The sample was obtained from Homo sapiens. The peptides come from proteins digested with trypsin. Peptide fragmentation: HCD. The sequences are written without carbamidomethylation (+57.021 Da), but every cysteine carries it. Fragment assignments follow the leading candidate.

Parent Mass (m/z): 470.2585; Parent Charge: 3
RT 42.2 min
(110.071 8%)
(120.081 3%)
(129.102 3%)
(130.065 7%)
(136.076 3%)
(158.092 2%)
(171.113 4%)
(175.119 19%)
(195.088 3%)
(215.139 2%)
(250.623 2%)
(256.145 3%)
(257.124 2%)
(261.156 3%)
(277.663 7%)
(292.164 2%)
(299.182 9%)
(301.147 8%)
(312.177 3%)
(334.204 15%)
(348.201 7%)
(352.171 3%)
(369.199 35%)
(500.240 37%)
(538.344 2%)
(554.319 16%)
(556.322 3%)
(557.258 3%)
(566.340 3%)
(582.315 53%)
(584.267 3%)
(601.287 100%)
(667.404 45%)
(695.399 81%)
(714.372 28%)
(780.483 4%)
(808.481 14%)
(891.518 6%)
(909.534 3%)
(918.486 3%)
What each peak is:
y_5 601.287
b_6 695.399
b_5 582.315
a_6 667.404
y_4 500.240
y_3 369.199
y_6 714.372
y_1 175.119
a_5 554.319
b_7 808.481
b_3 299.182
imm. H 110.071
y_5 2+ 301.147
b_6 2+ 348.201
b_8-H2O 891.518
a_7 780.483
int(GH) 195.088
y_5-NH3 584.267
b_8 909.534
y_3-NH3 352.171
y_2 312.177
y_4 2+ 250.623
y_1-NH3 158.092
int(IT) 215.139
Possible peptides:
  AARPWIITMGHR (firm, 99%)
Modifications: none
Monoisotopic mass: 1407.7558 Da
Error: -1.5 ppm
Intensity explained: 88%
Bond coverage: 8 of 11
Source protein: Acid phosphatase type 7 (ACP7, Q6ZNF0)
Organism: Homo sapiens